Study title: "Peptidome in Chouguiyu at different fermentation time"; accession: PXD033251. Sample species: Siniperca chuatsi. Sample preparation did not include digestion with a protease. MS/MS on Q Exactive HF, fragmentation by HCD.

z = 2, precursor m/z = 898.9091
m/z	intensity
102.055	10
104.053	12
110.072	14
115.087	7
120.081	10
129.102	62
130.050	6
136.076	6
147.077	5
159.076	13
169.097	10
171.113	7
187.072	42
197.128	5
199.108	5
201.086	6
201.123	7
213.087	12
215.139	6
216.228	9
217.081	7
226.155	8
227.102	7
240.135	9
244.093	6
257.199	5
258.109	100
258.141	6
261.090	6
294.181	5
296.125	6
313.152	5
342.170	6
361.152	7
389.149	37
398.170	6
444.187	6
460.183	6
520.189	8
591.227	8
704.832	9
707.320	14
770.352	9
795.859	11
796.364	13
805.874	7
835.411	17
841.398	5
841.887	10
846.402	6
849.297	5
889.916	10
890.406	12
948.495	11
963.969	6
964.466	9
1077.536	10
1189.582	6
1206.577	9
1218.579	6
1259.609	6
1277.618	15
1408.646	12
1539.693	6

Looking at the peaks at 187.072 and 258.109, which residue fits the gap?
The difference is 71.037, which corresponds to alanine (A), residue mass 71.037.

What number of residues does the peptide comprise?
It contains 16 residues.

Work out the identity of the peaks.
mz,ion
707.320,y6
835.411,y7
948.495,y8
1077.536,y9
1206.577,y10
1277.618,y11
1408.646,y12
704.832,y12^2
1539.693,y13
770.352,y13^2
805.874,y14^2
841.398,y15^2
187.072,b2
258.109,b3
389.149,b4
520.189,b5
591.227,b6
849.297,b8
1218.579,b11
795.859,b14^2
1259.609,y11-H2O
159.076,a2
361.152,a4
201.086,internal-AE
217.081,internal-DT
244.093,internal-QD
257.199,internal-KK
102.055,imm. E
104.053,imm. M
796.364,b14^2+i

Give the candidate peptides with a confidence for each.
DAAMMAEELKKEQDTS (99%)

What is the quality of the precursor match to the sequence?
The m/z should be 898.9057 in theory, so the error is +3.8 ppm.